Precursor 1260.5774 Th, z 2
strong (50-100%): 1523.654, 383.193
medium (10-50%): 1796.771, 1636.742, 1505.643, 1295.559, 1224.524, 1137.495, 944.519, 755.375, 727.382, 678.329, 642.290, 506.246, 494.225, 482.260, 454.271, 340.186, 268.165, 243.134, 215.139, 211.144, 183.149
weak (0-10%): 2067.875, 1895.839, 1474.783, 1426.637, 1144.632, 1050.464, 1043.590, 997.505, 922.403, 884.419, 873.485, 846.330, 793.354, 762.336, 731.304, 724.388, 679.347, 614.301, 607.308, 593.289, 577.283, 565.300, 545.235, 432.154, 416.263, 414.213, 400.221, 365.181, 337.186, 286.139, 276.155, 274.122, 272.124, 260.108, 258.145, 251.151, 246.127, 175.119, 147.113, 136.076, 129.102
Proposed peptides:
  IEPIGDVC(+57.02)LPMASSQEDTATEEK: 0.99
Modifications: carbamidomethylation on C8; Mass error: -0.2 ppm; Matched intensity: 76%; Cleavages seen: 18 of 22; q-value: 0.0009; Observed mass: 2519.140 Da; Order not fixed by the main ion series: I1-E2, G5-D6, P10-M11, T20-E21
Interpreted peaks:
147.113: y1
276.155: y2
506.246: y4
577.283: y5
678.329: y6
793.354: y7
922.403: y8
1050.464: y9
1137.495: y10
1224.524: y11
1295.559: y12
1523.654: y14
762.336: y14(2+)
1636.742: y15
1796.771: y16
1895.839: y17
2067.875: y19
243.134: b2
340.186: b3
724.388: b7
884.419: b8
997.505: b9
129.102: y1-H2O
258.145: y2-H2O
1505.643: y14-H2O
607.308: b6-H2O
215.139: a2
183.149: internal PI-CO
211.144: internal PI
246.127: internal C(+57.02)L-CO
260.108: internal VC(+57.02)
268.165: internal PIG
272.124: internal GDV
274.122: internal C(+57.02)L
286.139: internal IGD
383.193: internal PIGD
432.154: internal GDVC(+57.02)
482.260: internal PIGDV
642.290: internal PIGDVC(+57.02)

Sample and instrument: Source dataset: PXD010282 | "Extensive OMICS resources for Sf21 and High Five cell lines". Species in the dataset: Spodoptera frugiperda and Trichoplusia ni. Experimental condition: strain: Sf21; material: cells; extract: tryptic peptides, high pH reversed-phase prefractionated; method: MaxQuant Andromeda peak list, HCD FTMS. Protein digestion was performed with trypsin. Where isotope peaks gave a fragment's charge, it was converted to its singly charged m/z.